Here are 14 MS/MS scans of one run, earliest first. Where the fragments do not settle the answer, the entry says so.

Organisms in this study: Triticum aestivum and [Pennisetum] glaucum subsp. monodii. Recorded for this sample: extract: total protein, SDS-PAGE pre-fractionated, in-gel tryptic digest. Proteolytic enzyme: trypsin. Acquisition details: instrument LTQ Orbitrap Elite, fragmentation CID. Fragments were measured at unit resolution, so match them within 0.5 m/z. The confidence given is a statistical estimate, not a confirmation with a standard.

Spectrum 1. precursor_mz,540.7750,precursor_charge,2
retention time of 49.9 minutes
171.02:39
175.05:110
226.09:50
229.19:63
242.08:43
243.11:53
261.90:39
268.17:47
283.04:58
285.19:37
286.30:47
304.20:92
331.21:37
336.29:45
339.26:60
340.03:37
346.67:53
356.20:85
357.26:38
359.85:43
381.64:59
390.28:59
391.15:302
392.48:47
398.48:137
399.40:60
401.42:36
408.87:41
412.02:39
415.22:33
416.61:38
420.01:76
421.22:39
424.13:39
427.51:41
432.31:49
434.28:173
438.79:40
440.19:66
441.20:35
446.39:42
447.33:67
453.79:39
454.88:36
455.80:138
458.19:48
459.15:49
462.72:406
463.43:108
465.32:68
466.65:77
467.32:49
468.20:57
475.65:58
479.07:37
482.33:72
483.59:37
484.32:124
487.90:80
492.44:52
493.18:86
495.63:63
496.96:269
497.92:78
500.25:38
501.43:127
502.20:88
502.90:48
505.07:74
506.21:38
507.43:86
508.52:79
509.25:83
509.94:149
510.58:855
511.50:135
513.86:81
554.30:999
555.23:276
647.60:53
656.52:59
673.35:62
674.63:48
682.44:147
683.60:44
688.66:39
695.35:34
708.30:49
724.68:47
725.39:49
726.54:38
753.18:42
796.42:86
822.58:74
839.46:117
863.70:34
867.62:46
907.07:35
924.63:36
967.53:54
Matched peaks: 175.05: y1 +R, 304.20: y2 +E, 391.15: y3 +S, 554.30: y4 +Y, 725.39: y5 +K[Carbamyl], 839.46: y6 +N, 455.80: y7²⁺ +A, 967.53: y8 +G, 484.32: y8²⁺, 242.08: b3 +LGA, 356.20: b4 +N, 708.30: y5-NH3, 339.26: b4-NH3, 509.25: b5-H2O, 673.35: b6-NH3, 555.23: y4+i
Top candidate: LGANK[Carbamyl]YSER (confidence 0.75) / [Carbamyl]-LGANKYSER (confidence 0.15)
The doubt is over which residue is modified.
Measured neutral mass: 1079.535 Da

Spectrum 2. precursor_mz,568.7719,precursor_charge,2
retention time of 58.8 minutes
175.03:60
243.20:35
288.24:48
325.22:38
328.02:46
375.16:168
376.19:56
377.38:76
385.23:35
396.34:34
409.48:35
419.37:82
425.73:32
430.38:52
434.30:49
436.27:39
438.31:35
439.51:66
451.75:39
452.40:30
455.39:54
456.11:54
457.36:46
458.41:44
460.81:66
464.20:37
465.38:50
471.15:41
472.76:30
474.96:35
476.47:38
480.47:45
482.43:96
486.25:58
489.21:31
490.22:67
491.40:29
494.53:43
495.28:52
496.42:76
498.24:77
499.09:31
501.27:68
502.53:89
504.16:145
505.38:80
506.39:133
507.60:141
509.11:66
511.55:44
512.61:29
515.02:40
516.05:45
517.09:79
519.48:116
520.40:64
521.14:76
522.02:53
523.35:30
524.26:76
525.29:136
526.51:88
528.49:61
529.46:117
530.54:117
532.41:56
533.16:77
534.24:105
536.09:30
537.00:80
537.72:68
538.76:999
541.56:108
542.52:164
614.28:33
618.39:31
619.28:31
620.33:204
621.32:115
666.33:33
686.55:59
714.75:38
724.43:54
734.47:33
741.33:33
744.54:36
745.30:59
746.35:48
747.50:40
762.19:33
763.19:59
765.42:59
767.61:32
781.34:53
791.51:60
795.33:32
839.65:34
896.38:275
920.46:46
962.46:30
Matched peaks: 175.03: y1 +R, 288.24: y2 +L, 375.16: y3 +S, 506.39: y4 +M, 620.33: y5 +N, 920.46: y7 +EK[Carbamyl], 762.19: b6, 962.46: b8 +SL, 328.02: b3-H2O, 614.28: b5-NH3, 745.30: b6-NH3, 376.19: y3+i
Top candidate: DTEK[Carbamyl]NMSLR (confidence 0.40)
Measured neutral mass: 1135.529 Da

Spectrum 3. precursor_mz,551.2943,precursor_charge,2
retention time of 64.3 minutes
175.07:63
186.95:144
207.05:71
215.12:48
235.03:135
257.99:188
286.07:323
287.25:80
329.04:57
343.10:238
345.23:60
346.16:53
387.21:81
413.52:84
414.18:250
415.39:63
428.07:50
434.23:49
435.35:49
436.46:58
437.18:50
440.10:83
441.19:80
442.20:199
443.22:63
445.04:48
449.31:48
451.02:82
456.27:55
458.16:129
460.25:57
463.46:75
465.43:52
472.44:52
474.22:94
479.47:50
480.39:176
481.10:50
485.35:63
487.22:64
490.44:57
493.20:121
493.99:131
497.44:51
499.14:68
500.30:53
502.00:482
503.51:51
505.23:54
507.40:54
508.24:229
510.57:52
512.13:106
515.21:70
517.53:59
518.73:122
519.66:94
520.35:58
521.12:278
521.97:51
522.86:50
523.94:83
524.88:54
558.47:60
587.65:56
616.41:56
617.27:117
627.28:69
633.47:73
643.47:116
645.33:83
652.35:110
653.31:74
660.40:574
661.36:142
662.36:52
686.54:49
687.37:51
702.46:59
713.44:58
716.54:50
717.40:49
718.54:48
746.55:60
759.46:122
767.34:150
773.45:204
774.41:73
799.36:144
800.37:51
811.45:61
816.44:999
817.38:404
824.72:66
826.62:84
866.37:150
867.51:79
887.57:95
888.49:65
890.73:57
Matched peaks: 175.07: y1 +R, 474.22: y3 +QK[Carbamyl], 660.40: y5 +DA, 759.46: y6 +V, 816.44: y7 +G, 502.00: y8²⁺ +W, 286.07: b2 +VW, 343.10: b3 +G, 442.20: b4 +V, 456.27: y3-H2O, 799.36: y7-NH3, 257.99: a2, 443.22: b4+i, 661.36: y5+i, 800.37: y7-NH3+i, 817.38: y7+i
Top candidate: VWGVDAQK[Carbamyl]R (confidence 0.90)
Share of listed intensity explained: 38% | Measured neutral mass: 1100.574 Da

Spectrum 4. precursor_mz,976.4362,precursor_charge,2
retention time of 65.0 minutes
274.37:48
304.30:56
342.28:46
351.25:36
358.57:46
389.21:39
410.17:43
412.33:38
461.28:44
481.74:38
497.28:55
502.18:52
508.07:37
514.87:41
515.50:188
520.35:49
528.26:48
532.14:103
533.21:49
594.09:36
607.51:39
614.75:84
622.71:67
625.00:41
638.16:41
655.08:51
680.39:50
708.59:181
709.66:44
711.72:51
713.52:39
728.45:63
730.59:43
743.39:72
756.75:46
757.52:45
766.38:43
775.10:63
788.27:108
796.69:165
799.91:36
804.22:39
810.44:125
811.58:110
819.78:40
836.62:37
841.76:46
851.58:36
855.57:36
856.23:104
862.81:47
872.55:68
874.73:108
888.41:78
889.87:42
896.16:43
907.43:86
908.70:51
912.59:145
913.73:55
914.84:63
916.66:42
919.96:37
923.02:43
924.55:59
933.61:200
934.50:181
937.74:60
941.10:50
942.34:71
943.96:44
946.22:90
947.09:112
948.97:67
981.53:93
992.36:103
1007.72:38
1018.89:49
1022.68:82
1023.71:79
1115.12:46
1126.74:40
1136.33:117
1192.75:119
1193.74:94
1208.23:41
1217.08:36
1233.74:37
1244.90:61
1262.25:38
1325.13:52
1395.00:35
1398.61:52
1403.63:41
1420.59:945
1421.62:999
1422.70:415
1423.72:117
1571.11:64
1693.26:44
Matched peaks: 304.30: y2 +ER, 520.35: y4 +SE, 907.43: y8, 1022.68: y9 +D, 1192.75: y11 +GL, 1420.59: y13 +PM, 796.69: y14²⁺ +K[Carbamyl], 532.14: b5, 502.18: y4-H2O, 1403.63: y13-NH3, 743.39: b7-NH3, 912.59: b9-H2O, 708.59: y6 or b14-NH3²⁺, 533.21: b5+i, 913.73: b9-H2O+i, 1193.74: y11+i, 1421.62: y13+i
Top candidate: SSDAK[Carbamyl]PMGLDAQTSSEER (confidence 0.40) / [Carbamyl]-SSDAKPMGLDAQTSSEER (confidence 0.40)
The doubt is over which residue is modified.
From protein: Stress-related protein (LOC123187547, A0A3B6ATG5) | Measured neutral mass: 1950.858 Da

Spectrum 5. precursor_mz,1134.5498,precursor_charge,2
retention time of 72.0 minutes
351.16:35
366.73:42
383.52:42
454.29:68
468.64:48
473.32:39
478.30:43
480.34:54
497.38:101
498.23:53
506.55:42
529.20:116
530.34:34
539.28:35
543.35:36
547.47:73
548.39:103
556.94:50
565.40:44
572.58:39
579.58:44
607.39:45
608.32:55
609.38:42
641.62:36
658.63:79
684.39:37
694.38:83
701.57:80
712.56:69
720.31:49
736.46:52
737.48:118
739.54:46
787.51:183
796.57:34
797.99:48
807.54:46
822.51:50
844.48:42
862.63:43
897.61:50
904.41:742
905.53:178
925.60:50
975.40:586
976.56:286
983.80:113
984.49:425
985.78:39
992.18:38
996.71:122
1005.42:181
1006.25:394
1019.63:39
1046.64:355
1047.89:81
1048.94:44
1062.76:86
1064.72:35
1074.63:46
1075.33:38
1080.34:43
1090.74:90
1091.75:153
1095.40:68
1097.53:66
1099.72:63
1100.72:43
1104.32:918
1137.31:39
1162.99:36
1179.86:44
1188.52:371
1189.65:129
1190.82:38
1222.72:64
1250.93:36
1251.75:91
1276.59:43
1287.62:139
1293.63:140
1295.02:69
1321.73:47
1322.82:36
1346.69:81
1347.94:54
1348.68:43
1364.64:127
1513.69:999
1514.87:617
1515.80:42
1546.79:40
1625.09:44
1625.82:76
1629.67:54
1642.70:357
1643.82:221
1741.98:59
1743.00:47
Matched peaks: 478.30: y4, 607.39: y5 +E, 736.46: y6 +E, 904.41: y8 +PA, 975.40: y9 +A, 1046.64: y10 +A, 1188.52: y12 +AA, 1287.62: y13 +V, 1513.69: y15 +PE, 1642.70: y16 +E, 1005.42: y19²⁺ +PK[Carbamyl]V, 1293.63: b12, 1364.64: b13 +A, 1625.82: y16-NH3, 608.32: b5-H2O, 1276.59: b12-NH3, 1346.69: b13-H2O, 905.53: y8+i, 976.56: y9+i, 1189.65: y12+i, 1514.87: y15+i, 1643.82: y16+i
Top candidate: EEPK[Carbamyl]VEPEVAAAAPAEETTTR (confidence 0.65) / [Carbamyl]-EEPKVEPEVAAAAPAEETTTR (confidence 0.20)
The doubt is over which residue is modified.
From protein: Salt stress root protein RS1 (LOC123060814, A0A3B6EFP8) | Measured neutral mass: 2267.085 Da

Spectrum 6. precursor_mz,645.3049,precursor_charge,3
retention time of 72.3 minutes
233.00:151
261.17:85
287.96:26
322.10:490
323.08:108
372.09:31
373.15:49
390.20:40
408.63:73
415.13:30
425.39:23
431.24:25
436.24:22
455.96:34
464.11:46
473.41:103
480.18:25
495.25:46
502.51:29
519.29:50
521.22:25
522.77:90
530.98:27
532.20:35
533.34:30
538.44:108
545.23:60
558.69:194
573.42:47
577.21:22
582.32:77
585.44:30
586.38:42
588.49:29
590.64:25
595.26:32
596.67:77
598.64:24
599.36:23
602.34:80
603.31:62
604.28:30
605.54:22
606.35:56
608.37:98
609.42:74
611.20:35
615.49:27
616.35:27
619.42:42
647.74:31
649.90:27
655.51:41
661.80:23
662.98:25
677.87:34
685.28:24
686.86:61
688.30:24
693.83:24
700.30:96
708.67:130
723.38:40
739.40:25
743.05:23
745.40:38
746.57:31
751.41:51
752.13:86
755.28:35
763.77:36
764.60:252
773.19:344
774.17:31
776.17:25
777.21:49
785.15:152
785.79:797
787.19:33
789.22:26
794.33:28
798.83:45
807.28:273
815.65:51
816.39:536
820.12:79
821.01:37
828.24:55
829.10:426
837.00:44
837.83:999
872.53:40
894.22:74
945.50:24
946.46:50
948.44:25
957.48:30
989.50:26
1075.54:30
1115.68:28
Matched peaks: 322.10: y2 +FR, 608.37: y5 +GND, 745.40: y6 +H, 816.39: y7 +A, 945.50: y8 +E, 473.41: y8²⁺, 522.77: y9²⁺ +V, 1115.68: y10 +A, 708.67: y12²⁺ +EK[Carbamyl], 773.19: y13²⁺ +E, 837.83: y14²⁺ +E, 261.17: b2 +FL, 390.20: b3 +E, 519.29: b4 +E, 989.50: b8, 807.28: b14²⁺, 538.44: b14³⁺, 233.00: a2, 558.69: y10²⁺ or y14³⁺
Top candidate: FLEEEK[Carbamyl]AVEAHGNDFR (confidence 0.85)
Share of listed intensity explained: 45% | Measured neutral mass: 1932.893 Da

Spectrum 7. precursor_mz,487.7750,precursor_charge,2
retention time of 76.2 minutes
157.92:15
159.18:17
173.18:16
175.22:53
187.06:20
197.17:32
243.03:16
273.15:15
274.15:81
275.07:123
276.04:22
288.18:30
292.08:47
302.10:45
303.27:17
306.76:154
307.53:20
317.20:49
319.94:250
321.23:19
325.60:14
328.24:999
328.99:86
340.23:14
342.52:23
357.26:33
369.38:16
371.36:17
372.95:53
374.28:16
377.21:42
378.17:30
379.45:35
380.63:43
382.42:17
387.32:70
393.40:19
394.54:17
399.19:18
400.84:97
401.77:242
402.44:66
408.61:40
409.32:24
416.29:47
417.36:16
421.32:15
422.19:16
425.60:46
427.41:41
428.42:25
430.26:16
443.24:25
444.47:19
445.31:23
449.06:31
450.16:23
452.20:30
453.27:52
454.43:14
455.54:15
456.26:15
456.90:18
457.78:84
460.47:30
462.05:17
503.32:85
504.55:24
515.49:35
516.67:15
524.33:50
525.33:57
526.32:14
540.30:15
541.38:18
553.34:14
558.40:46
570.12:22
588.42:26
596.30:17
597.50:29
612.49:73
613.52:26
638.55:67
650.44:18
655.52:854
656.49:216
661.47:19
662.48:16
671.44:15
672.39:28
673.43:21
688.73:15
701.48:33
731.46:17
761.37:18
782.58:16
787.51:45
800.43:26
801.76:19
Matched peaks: 175.22: y1 +R, 274.15: y2 +V, 387.32: y3 +I, 558.40: y4 +K[Carbamyl], 655.52: y5 +P, 328.24: y5²⁺, 401.77: y6²⁺ +F, 588.42: b5, 701.48: b6 +I, 800.43: b7 +V, 400.84: b7²⁺, 302.10: b3-H2O, 292.08: a3, 656.49: y5+i
Top candidate: DGFPK[Carbamyl]IVR (confidence 0.90)
Share of listed intensity explained: 50% | Measured neutral mass: 973.535 Da

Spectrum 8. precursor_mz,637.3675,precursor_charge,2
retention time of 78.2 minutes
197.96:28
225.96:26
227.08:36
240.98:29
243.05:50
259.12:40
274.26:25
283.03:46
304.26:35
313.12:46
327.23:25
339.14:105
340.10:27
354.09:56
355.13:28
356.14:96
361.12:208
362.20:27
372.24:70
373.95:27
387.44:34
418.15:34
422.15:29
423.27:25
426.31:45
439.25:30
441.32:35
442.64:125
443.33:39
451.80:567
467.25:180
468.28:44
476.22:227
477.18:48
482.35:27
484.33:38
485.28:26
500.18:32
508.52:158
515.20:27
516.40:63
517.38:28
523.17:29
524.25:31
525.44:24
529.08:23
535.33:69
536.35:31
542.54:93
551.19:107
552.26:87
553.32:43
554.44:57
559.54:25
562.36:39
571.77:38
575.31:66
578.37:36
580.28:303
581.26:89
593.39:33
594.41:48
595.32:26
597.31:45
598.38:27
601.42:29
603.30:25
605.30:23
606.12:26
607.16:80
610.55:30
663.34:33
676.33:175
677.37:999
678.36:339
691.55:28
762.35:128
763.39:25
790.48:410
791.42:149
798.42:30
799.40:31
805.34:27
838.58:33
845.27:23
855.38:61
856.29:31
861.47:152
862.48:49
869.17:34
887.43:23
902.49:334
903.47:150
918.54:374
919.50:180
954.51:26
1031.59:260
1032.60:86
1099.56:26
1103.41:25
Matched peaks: 304.26: y2 +ER, 467.25: y3 +Y, 580.28: y4 +L, 677.37: y5 +P, 790.48: y6 +L, 861.47: y7 +A, 918.54: y8 +G, 1031.59: y9 +L, 356.14: b3 +K[Carbamyl]AL, 484.33: b5 +GA, 597.31: b6 +L, 1099.56: b10, 676.33: b7-H2O, 339.14: b3-NH3 or y5²⁺, 468.28: y3+i, 581.26: y4+i, 678.36: y5+i, 791.42: y6+i, 862.48: y7+i, 919.50: y8+i, 1032.60: y9+i
Top candidate: K[Carbamyl]ALGALPLYER (confidence 0.85)
Share of listed intensity explained: 47% | From protein: Cytochrome b-c1 complex subunit 7 (CFC21_068359, A0A9R1KPK8) | Measured neutral mass: 1272.720 Da

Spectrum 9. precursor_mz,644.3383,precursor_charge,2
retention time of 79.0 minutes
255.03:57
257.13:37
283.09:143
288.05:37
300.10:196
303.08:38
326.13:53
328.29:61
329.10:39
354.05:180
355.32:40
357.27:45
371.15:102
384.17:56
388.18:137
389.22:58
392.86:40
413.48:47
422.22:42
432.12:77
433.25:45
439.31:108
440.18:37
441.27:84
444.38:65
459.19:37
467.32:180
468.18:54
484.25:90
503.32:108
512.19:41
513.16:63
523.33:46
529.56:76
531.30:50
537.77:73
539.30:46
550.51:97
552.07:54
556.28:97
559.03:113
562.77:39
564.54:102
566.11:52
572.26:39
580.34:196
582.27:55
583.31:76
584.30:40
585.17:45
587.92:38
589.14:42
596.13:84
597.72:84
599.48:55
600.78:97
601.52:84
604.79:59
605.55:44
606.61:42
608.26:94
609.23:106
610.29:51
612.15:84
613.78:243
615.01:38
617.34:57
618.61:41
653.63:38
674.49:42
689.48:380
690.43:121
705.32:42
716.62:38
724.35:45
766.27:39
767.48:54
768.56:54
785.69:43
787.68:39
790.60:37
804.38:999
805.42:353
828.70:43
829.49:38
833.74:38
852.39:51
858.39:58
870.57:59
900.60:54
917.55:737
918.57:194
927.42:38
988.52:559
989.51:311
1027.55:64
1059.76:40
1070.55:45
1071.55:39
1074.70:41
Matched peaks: 388.18: y4, 503.32: y5 +D, 689.48: y6 +W, 804.38: y7 +D, 917.55: y8 +I, 988.52: y9 +A, 580.34: y10²⁺ +K[Carbamyl], 300.10: b3 +AGK[Carbamyl], 371.15: b4 +A, 484.25: b5 +I, 1070.55: b10, 283.09: b3-NH3, 354.05: b4-NH3, 467.32: b5-NH3, 582.27: b6-NH3, 767.48: b7-H2O, 468.18: b5-NH3+i, 690.43: y6+i, 805.42: y7+i, 918.57: y8+i, 989.51: y9+i
Top candidate: AGK[Carbamyl]AIDWDGLAK (confidence 0.90)
Share of listed intensity explained: 53% | Measured neutral mass: 1286.662 Da

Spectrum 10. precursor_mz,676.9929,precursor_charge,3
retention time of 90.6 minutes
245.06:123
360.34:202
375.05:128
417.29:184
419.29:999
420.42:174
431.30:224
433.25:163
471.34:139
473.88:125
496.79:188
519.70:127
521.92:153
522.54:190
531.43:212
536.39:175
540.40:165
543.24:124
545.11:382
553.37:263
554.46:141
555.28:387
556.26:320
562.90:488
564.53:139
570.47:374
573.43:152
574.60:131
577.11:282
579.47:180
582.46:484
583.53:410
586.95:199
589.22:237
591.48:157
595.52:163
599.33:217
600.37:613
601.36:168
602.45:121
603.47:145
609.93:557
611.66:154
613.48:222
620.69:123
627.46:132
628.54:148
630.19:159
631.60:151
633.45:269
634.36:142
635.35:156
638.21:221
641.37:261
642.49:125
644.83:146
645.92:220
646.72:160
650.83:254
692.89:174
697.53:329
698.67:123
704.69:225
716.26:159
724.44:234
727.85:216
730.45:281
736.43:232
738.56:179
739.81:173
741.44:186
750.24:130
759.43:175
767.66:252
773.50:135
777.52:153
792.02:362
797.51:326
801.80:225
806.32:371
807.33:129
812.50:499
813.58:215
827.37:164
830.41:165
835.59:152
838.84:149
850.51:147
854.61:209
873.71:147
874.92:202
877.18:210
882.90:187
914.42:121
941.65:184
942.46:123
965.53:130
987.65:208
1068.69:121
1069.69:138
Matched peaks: 419.29: y3 +PFR, 582.46: y4 +Y, 697.53: y5 +D, 812.50: y6 +D, 521.92: y8²⁺ +TE, 579.47: y9²⁺ +D, 692.89: y12²⁺ +GGI, 750.24: y13²⁺ +N, 835.59: y14²⁺ +K[Carbamyl], 360.34: b3 +FVI, 531.43: b4 +K[Carbamyl], 759.43: b7 +NGG, 987.65: b9 +ID, 545.11: b10²⁺ +T, 724.44: b13²⁺ +EDD, 806.32: b14²⁺ +Y, 854.61: b15²⁺ or b8-H2O, 941.65: y7 or y16²⁺, 420.42: y3+i, 698.67: y5+i, 813.58: y6+i
Top candidate: FVIK[Carbamyl]NGGIDTEDDYPFR (confidence 0.75) / [Carbamyl]-FVIKNGGIDTEDDYPFR (confidence 0.10)
The doubt is over which residue is modified.
Measured neutral mass: 2027.957 Da

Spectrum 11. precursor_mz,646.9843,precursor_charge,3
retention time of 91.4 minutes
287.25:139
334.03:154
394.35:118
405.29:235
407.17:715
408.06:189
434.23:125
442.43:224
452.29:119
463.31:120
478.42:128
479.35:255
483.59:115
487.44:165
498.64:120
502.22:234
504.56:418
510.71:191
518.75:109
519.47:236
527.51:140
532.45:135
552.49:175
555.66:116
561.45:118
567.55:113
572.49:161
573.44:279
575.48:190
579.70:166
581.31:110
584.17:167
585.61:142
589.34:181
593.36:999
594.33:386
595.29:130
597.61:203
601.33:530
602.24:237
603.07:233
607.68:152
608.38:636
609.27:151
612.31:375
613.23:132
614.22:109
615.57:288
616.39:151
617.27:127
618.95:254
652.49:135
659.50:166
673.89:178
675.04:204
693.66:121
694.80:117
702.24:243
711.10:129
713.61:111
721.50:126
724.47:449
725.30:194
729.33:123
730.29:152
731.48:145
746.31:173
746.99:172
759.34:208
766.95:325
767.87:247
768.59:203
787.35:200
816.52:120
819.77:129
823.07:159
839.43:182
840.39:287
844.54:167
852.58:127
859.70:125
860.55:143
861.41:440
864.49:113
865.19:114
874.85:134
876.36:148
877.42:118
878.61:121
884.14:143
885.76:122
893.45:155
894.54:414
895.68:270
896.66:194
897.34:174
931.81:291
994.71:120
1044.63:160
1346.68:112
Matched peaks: 407.17: y3 +PYK, 593.36: y4 +W, 724.47: y5 +M, 861.41: y14²⁺, 405.29: b4, 502.22: b5 +P, 601.33: b6 +V, 729.33: b7 +Q, 816.52: b8 +S, 1044.63: b10 +DI, 608.38: b11²⁺ +K[Carbamyl], 1346.68: b12 +M, 673.89: b12²⁺, 766.95: b13²⁺ +W, 408.06: y3+i, 594.33: y4+i, 602.24: b6+i, 725.30: y5+i
Top candidate: FADAPVQSDIK[Carbamyl]MWPYK (confidence 0.90)
Share of listed intensity explained: 31% | Measured neutral mass: 1937.931 Da

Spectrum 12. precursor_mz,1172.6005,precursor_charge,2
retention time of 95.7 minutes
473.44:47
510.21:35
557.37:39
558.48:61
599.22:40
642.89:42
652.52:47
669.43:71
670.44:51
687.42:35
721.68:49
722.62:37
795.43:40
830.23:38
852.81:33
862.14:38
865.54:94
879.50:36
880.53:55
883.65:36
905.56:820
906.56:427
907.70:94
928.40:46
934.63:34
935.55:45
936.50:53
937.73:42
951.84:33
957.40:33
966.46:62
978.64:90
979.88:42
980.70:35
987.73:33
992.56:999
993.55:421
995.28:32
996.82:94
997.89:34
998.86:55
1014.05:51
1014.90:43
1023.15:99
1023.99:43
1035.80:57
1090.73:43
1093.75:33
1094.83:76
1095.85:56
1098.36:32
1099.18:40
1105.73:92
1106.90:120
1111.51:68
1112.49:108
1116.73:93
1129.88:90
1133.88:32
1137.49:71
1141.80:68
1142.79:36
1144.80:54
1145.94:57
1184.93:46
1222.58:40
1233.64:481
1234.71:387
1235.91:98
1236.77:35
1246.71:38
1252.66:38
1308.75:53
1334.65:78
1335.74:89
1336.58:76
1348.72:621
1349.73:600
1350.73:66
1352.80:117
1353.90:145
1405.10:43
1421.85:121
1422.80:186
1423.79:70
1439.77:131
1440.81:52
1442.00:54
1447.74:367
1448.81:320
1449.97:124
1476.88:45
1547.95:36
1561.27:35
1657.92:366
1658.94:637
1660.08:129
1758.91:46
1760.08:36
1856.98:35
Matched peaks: 905.56: y8, 992.56: y9 +S, 1105.73: y10 +L, 1233.64: y12 +AG, 1348.72: y13 +D, 1447.74: y14 +V, 1657.92: y16 +PI, 1023.15: y20²⁺, 687.42: b6, 1111.51: b10, 1352.80: b13 +AGL, 1439.77: b14 +S, 669.43: b6-H2O, 879.50: b8-H2O, 880.53: b8-NH3, 978.64: b9-H2O, 1222.58: b12-NH3, 1334.65: b13-H2O, 1335.74: b13-NH3, 1421.85: b14-H2O, 1422.80: b14-NH3, 906.56: y8+i, 993.55: y9+i, 1234.71: y12+i, 1336.58: b13-NH3+i, 1349.73: y13+i, 1423.79: b14-NH3+i, 1440.81: b14+i, 1448.81: y14+i
Top candidate: IWN[Deamidated]GNTPIVDAGLSPSYAAQLR (confidence 0.70) / IWNGN[Deamidated]TPIVDAGLSPSYAAQLR (confidence 0.25)
The doubt is over which residue is modified.
Measured neutral mass: 2343.186 Da

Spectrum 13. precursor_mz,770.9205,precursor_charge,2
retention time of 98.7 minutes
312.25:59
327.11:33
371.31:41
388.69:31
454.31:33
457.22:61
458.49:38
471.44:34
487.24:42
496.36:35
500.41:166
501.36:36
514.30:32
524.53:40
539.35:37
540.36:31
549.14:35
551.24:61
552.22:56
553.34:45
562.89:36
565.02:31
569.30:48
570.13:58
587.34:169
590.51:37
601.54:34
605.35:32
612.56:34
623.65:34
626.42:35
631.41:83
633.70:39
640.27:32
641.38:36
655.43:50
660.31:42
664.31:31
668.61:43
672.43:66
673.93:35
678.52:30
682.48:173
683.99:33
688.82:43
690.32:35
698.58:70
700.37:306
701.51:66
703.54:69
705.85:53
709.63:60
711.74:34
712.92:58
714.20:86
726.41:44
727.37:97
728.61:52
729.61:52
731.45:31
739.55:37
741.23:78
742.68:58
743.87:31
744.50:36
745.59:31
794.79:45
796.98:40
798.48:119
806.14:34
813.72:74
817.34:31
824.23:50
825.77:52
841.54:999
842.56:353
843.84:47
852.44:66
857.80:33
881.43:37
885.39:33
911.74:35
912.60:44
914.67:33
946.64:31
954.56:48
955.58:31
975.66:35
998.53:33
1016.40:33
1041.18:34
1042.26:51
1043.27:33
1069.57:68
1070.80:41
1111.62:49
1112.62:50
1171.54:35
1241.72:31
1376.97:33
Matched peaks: 500.41: y4, 631.41: y5 +M, 744.50: y6 +I, 841.54: y7 +P, 954.56: y8 +I, 1069.57: y9 +D, 371.31: b3 +WAL, 587.34: b5 +TD, 700.37: b6 +I, 727.37: y6-NH3, 454.31: b4-H2O, 569.30: b5-H2O, 682.48: b6-H2O, 501.36: y4+i, 701.51: b6+i, 842.56: y7+i, 955.58: y8+i
Top candidate: WALTDIPIMPK[Carbamyl]GR (confidence 0.80)
Measured neutral mass: 1539.826 Da

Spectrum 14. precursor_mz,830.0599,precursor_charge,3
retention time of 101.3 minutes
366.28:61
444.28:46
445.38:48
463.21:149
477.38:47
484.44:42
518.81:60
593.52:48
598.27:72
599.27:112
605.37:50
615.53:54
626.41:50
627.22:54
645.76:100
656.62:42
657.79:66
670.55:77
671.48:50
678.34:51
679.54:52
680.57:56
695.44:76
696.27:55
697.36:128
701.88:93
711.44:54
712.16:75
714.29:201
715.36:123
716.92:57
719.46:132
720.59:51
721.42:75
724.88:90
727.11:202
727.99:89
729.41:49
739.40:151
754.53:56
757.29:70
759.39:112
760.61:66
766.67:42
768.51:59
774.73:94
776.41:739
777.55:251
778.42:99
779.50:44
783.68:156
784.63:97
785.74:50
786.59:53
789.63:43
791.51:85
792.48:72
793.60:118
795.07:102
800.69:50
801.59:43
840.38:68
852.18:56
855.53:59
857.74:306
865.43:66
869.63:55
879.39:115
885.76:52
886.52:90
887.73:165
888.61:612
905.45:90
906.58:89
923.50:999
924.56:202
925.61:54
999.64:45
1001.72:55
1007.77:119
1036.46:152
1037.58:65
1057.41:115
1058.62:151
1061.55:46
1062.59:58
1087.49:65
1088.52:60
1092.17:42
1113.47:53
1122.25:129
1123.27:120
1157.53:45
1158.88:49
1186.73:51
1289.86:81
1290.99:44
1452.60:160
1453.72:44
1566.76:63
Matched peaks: 605.37: y5, 719.46: y6 +N, 776.41: y7 +G, 923.50: y8 +F, 1036.46: y9 +I, 444.28: b4, 714.29: b6 +K[Carbamyl]V, 463.21: b8²⁺ +LP, 1289.86: b11 +YSD, 645.76: b11²⁺, 1452.60: b12 +Y, 727.11: b12²⁺, 783.68: b13²⁺ +I, 1057.41: b18²⁺, 1122.25: b19²⁺ +E, 759.39: y7-NH3, 905.45: y8-H2O, 598.27: b5-NH3, 697.36: b6-NH3, 715.36: b6+i, 720.59: y6+i, 777.55: y7+i, 1037.58: y9+i, 1290.99: b11+i, 1453.72: b12+i
Top candidate: DAQEK[Carbamyl]VLPYSDYIFGNETEAR (confidence 0.80) / [Carbamyl]-DAQEKVLPYSDYIFGNETEAR (confidence 0.05)
The doubt is over which residue is modified.
From protein: Adenosine kinase (LOC123127722, A0A3B6NQW1) | Measured neutral mass: 2487.158 Da